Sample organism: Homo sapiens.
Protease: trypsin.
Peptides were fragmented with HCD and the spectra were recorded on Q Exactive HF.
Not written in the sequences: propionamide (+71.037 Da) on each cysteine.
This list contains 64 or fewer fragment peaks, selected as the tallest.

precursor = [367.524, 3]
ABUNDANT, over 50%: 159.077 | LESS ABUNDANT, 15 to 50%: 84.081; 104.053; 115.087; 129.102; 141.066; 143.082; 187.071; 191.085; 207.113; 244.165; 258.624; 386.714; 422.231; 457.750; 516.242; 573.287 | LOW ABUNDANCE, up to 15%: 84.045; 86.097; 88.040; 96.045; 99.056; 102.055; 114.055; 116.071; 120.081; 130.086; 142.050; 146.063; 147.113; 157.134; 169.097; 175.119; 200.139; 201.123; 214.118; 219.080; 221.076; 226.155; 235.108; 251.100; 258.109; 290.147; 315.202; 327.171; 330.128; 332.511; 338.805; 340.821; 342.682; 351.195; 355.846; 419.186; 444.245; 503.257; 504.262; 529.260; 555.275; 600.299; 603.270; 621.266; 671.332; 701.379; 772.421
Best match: DAAAAKEEAPK
Chance of being right: 99%
Modifications: none; Monoisotopic mass: 1099.5510 Da; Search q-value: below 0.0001; Protein: Brain acid soluble protein 1 (BASP1, P80723); Position in protein: 74-84
Identified fragments: a2 (159.08); y1-H2O (129.10); b2 (187.07); immonium K-NH3 (84.08); y2 (244.17); internal-AA-CO (115.09); y8++ (422.23); internal-AA (143.08); y7++ (386.71); y9++ (457.75); y5 (573.29); a1 (88.04); y1 (147.11); y6++ (351.20); y2-H2O (226.16); y6 (701.38); internal-AK (200.14); y7 (772.42); y3 (315.20); immonium E-H2O (84.05); y4 (444.25); y1-NH3 (130.09); y6-NH3++ (342.68); immonium E (102.06); y5-H2O (555.28); internal-EEA (330.13); internal-AP (169.10); internal-AAA (214.12); b3 (258.11)